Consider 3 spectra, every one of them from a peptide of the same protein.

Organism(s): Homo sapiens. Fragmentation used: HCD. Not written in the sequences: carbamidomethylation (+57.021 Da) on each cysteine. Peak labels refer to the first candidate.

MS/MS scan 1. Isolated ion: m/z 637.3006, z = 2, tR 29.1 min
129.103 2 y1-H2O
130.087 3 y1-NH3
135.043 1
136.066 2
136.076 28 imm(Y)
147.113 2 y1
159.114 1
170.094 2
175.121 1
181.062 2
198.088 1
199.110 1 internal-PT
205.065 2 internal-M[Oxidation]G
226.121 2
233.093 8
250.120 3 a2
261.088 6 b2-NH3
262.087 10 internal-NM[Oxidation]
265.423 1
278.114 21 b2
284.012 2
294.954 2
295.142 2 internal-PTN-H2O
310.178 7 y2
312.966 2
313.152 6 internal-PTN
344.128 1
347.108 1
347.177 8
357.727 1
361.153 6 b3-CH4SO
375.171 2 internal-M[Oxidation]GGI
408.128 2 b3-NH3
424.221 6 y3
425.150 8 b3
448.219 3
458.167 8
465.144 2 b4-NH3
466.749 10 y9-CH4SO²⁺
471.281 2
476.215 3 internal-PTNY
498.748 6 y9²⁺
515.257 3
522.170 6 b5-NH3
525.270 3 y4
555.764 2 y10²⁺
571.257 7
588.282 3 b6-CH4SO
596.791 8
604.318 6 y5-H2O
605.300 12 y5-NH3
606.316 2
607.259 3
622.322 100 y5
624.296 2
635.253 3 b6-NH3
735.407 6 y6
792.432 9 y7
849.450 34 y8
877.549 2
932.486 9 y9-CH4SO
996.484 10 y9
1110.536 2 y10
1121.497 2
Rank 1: YNM[Oxidation]GGIPTNYK [99%]

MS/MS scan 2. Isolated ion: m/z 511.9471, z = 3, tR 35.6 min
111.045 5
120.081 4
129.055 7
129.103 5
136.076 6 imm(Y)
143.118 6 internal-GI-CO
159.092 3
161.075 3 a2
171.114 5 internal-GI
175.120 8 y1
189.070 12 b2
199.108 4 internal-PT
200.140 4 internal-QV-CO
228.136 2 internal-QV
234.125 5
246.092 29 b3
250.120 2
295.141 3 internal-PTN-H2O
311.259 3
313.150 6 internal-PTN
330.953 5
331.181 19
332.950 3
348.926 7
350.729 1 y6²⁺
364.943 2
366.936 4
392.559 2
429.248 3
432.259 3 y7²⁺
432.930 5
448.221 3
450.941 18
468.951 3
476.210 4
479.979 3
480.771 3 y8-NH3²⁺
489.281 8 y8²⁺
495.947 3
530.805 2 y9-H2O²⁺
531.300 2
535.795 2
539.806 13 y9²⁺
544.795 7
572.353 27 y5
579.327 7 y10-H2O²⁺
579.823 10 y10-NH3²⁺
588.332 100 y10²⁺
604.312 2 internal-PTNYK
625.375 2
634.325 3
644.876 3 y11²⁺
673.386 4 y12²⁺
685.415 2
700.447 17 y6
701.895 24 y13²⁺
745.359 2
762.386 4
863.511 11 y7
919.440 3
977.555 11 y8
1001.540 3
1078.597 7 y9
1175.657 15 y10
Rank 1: MGGIPTNYKGQVLR [99%]

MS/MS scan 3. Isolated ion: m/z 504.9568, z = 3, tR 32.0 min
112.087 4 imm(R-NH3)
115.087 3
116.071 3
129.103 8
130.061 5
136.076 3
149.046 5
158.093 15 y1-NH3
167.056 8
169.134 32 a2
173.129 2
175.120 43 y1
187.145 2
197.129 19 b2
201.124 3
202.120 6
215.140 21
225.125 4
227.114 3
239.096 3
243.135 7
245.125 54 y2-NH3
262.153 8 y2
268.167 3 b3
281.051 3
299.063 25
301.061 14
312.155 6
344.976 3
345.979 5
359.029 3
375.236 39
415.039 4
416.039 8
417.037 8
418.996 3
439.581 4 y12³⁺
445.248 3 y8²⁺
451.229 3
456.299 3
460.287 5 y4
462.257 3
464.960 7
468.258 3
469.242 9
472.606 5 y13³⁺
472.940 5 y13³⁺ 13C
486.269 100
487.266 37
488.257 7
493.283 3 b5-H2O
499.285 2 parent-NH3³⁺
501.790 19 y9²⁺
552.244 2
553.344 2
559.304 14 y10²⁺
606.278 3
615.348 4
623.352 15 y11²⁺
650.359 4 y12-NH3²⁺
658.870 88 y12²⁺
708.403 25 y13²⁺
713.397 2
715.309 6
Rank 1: PVAKDLASRDVVSR [99%]

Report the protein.
Succinate dehydrogenase [ubiquinone] flavoprotein subunit, mitochondrial (SDHA, P31040).

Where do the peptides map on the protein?
PVAKDLASRDVVSR (332-345), YNMGGIPTNYK (408-418), MGGIPTNYKGQVLR (410-423).

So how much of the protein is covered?
30 of 664 residues covered (5%).